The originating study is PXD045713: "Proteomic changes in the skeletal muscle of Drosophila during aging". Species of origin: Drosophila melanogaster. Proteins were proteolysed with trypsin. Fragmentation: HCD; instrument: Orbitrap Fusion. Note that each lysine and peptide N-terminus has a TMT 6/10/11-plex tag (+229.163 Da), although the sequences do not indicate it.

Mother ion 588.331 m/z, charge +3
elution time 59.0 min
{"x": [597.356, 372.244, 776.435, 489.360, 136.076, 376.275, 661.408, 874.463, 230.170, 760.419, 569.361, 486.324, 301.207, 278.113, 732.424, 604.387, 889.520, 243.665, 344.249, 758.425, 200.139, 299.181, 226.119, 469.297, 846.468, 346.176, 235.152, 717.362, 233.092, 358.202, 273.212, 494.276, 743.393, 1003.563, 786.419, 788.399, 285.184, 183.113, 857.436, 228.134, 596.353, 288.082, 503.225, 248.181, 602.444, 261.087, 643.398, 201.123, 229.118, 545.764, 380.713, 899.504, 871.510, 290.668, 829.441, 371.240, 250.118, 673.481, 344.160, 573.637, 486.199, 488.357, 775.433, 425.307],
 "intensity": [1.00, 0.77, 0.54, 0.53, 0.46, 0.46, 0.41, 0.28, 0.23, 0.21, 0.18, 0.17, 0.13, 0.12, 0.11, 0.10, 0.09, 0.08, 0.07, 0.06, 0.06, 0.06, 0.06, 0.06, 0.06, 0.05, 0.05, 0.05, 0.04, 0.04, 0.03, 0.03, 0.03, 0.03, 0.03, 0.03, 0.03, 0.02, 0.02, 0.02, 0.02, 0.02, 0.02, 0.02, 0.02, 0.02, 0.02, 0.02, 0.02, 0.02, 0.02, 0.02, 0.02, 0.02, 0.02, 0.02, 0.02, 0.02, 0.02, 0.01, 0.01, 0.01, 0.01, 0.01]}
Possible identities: {"AAPQYNIDGDLK": "confident, 99%"}
Modifications: only the fixed ones; Elemental formula: C73[13C]8H129N17[15N]2O24; Calculated mass: 1761.9667 Da; Intensity explained: 87%; Backbone bonds with an ion: 11 of 11; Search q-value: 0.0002; Species: Drosophila melanogaster; Precursor neutral mass: 1761.971 Da; Order not fixed by the main ion series: none
Annotated peaks: 376.275 is y1; 489.360 is y2; 604.387 is y3; 661.408 is y4; 776.435 is y5; 889.520 is y6; 1003.563 is y7; 301.207 is b1; 372.244 is b2; 469.297 is b3; 597.356 is b4; 760.419 is b5; 874.463 is b6; 643.398 is y4-H2O; 758.425 is y5-H2O; 871.510 is y6-H2O; 743.393 is b5-NH3; 857.436 is b6-NH3; 273.212 is a1; 344.249 is a2; 569.361 is a4; 732.424 is a5; 846.468 is a6; 200.139 is internal NI-CO; 201.123 is internal ID-CO; 226.119 is internal PQ; 228.134 is internal NI; 229.118 is internal ID; 250.118 is internal YN-CO; 278.113 is internal YN; 288.082 is internal DGD; 503.225 is internal PQYN; 136.076 is imm Y; 230.170 is tag ion